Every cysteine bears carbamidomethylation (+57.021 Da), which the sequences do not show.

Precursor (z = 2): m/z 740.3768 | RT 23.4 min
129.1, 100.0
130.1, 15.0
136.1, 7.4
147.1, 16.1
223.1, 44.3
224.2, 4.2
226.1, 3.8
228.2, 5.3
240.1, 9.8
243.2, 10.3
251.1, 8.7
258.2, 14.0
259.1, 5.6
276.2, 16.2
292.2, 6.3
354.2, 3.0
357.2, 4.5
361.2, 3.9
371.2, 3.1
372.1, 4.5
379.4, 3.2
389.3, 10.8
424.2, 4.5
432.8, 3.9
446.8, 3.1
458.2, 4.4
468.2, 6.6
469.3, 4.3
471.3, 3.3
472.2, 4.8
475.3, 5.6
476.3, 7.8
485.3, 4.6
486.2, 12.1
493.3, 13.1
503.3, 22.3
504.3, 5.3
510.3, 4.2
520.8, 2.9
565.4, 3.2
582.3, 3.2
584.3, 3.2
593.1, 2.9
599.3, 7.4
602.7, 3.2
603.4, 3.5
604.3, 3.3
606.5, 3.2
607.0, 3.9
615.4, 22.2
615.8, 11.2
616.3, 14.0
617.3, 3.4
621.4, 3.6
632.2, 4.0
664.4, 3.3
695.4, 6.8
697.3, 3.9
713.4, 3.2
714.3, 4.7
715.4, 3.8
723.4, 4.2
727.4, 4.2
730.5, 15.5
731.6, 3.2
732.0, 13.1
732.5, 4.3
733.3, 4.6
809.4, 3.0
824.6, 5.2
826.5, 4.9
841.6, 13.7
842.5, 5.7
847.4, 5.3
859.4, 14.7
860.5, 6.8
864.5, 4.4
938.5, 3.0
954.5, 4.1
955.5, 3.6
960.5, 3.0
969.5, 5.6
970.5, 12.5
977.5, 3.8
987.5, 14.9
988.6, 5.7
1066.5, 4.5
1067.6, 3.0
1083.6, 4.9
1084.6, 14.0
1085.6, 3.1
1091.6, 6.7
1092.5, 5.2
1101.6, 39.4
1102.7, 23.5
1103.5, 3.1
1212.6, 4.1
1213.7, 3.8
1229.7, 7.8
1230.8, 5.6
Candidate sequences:
- SYKNQENINLEK (prob. 0.99)
PTMs: none
Elemental formula: C63H102N18O23
Theoretical neutral mass: 1478.7365 Da
Cleavages seen: 10 of 11
Protein match: 30S ribosomal protein S15 (CHLRE_06g264300v5, A8HWZ8)
Position in protein: 35-46
Species: Chlamydomonas reinhardtii
Peptide ends: one end was not made by the enzyme
Residues the ladder does not order: S1-Y2
Matched peaks: 147.1 y1 | 276.2 y2 | 389.3 y3 | 503.3 y4 | 730.5 y6 | 859.4 y7 | 987.5 y8 | 1101.6 y9 | 1229.7 y10 | 615.4 y10++ | 251.1 b2 | 493.3 b4 | 621.4 b5 | 864.5 b7 | 977.5 b8 | 1091.6 b9 | 129.1 y1-H2O | 258.2 y2-H2O | 486.2 y4-NH3 | 713.4 y6-NH3 | 841.6 y7-H2O | 969.5 y8-H2O | 970.5 y8-NH3 | 1083.6 y9-H2O | 1084.6 y9-NH3 | 1212.6 y10-NH3 | 361.2 b3-H2O | 475.3 b4-H2O | 476.3 b4-NH3 | 603.4 b5-H2O | 847.4 b7-NH3 | 960.5 b8-NH3 | 223.1 a2 | 136.1 imm(Y) | 504.3 y4 isotope | 860.5 y7 isotope | 988.6 y8 isotope | 1085.6 y9-NH3 isotope | 1092.5 b9 isotope | 1102.7 y9 isotope | 1213.7 y10-NH3 isotope | 1230.8 y10 isotope

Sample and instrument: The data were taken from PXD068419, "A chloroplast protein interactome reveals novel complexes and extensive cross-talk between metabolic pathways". Material from Chlamydomonas reinhardtii was analysed. Affinity purification-mass spectrometry of Venus-3xFLAG-tagged chloroplast proteins in Chlamydomonas reinhardtii was used to map chloroplast protein-protein interactions. Each tagged bait line was purified twice from independently grown cultures, and co-purifying proteins were identified by LC-MS/MS. Sample details: material: cells; genotype: expressing Venus-3xFLAG-tagged chloroplast protein; treatment: anti-FLAG affinity purification; medium: TP medium, air bubbling, 150 umol photons m-2 s-1 light; extract: FLAG pull-down eluate, in-gel tryptic digest. Digestion protease: trypsin. Instrument for these spectra: Orbitrap Fusion Lumos. The fragment scans are low resolution (about ±0.5 m/z).